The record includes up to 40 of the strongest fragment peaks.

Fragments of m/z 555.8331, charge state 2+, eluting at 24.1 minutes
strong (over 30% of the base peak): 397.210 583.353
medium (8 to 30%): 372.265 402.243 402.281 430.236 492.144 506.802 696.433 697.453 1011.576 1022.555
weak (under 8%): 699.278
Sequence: VSDLLPNKPK 0.90
Modified residues: none; Monoisotopic mass: 1109.6445 Da; Observed mass: 1109.652 Da
Annotated peaks: y3 372.265, b4-H2O 397.210, y5 583.353, y6 696.433, y9 1011.576

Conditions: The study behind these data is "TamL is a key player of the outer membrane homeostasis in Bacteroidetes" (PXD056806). Organism: Flavobacterium johnsoniae. Sample details: medium: CYE medium. Protein cleavage by trypsin. These spectra were measured on timsTOF Pro.